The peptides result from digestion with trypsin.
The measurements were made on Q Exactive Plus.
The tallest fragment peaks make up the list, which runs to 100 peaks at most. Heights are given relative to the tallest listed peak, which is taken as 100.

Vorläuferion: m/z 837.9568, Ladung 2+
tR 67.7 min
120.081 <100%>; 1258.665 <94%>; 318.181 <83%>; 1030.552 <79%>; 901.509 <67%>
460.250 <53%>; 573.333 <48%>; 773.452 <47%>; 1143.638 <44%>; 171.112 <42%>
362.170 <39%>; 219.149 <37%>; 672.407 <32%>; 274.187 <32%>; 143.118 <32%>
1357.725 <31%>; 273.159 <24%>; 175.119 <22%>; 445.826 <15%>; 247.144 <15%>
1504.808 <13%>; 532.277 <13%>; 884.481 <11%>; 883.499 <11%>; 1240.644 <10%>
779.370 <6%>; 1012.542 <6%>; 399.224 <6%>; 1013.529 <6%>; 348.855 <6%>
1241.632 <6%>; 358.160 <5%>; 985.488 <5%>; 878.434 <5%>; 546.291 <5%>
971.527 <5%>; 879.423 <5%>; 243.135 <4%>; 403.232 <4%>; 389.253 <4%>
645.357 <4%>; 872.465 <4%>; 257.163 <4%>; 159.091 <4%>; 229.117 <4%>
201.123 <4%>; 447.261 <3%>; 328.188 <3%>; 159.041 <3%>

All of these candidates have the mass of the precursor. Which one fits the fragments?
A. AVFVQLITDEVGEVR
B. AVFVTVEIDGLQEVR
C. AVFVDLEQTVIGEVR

C, namely AVFVDLEQTVIGEVR.

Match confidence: 0.99
Assignments: 120.08 -> imm. F, 143.12 -> a2, 171.11 -> b2, 175.12 -> y1, 201.12 -> internal TV, 219.15 -> internal VF-CO, 229.12 -> internal DL, 243.14 -> internal LE, 247.14 -> internal VF, 257.16 -> y2-NH3, 274.19 -> y2, 318.18 -> b3, 328.19 -> internal VDL, 358.16 -> internal DLE, 362.17 -> internal FVD, 399.22 -> internal VIGE, 403.23 -> y3, 460.25 -> y4, 532.28 -> b5, 573.33 -> y5, 645.36 -> b6, 672.41 -> y6, 773.45 -> y7, 883.50 -> y8-H2O, 884.48 -> y8-NH3, 901.51 -> y8, 985.49 -> b9-H2O, 1012.54 -> y9-H2O, 1013.53 -> y9-NH3, 1030.55 -> y9, 1143.64 -> y10, 1240.64 -> y11-H2O, 1241.63 -> y11-NH3, 1258.67 -> y11, 1357.73 -> y12, 1504.81 -> y13